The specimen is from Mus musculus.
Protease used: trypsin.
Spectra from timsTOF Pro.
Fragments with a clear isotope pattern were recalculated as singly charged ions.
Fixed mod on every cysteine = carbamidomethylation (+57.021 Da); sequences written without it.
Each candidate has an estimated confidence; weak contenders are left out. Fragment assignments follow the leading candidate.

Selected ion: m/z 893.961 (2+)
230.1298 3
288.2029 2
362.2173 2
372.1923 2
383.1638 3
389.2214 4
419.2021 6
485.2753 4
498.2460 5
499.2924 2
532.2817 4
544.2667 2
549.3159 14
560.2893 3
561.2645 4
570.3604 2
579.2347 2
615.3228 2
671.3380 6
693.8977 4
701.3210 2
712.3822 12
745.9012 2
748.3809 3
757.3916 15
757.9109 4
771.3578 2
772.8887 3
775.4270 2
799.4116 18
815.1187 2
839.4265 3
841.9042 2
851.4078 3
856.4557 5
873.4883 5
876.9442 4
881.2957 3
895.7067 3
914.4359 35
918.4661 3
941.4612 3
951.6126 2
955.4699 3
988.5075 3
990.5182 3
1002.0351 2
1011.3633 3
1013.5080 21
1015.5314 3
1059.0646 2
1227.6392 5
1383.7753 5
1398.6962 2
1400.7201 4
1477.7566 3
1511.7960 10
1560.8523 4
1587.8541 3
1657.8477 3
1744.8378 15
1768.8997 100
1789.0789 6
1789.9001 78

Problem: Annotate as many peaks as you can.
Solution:
288.2029 → y2 +LR
549.3159 → y5 +GGF
712.3822 → y6 +Y
799.4116 → y7 +S
914.4359 → y8 +D
1013.5080 → y9 +V
1227.6392 → y10 +K(hib)
671.3380 → y11(2+) +N
1398.6962 → y12 +G
1511.7960 → y13 +L
389.2214 → b3 +QFL
560.2893 → b5 +GN
873.4883 → b7 +K(hib)V
988.5075 → b8 +D
532.2817 → y5-17
498.2460 → y9-18(2+)
372.1923 → b3-17
757.3916 → b6-17
856.4557 → b7-17
485.2753 → internal-GNK(hib)V
499.2924 → internal-LGNK(hib)

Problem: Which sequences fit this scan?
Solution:
#1 QFLGNK(hib)VDSYGGFLR	0.90

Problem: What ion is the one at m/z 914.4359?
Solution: The identity of the m/z 914.4359 peak is y8: the last 8 residues (DSYGGFLR), charge 1+.

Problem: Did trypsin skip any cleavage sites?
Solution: Zero.